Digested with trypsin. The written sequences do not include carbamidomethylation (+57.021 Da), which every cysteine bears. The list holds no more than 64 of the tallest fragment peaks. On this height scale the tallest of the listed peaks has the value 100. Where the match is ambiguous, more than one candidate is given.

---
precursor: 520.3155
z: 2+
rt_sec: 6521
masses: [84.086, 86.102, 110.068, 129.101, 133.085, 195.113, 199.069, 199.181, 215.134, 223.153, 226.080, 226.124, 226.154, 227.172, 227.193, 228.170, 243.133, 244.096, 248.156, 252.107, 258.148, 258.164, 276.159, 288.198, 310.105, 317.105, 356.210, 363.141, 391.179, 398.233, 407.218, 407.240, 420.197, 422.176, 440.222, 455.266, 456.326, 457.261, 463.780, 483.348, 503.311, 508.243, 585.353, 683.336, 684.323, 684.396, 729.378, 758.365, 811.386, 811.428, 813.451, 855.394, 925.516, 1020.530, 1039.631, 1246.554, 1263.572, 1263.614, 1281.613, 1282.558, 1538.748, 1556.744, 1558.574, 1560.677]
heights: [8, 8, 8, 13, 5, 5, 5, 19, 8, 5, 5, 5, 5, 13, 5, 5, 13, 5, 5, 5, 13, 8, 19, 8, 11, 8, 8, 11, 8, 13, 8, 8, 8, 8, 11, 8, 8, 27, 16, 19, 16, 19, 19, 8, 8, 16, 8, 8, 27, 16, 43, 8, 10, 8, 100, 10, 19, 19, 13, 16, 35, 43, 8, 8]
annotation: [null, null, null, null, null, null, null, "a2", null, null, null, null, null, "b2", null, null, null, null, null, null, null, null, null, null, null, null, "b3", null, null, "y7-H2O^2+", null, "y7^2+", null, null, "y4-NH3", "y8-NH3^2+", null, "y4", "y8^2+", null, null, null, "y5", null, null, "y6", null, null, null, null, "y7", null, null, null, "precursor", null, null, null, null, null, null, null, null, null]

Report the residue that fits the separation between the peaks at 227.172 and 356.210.
Observed difference: 129.038. Matching residue: glutamate (E). Residue mass: 129.043.

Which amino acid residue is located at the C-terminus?
The residue is arginine (R).

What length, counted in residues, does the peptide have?
It has 9 residues.

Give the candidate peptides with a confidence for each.
1. ILEVKPNAR	very high

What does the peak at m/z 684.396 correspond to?
The ion y6 gives the peak at m/z 684.396; it corresponds to the last 6 residues (VKPNAR), charge 1+.

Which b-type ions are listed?
b2 and b3.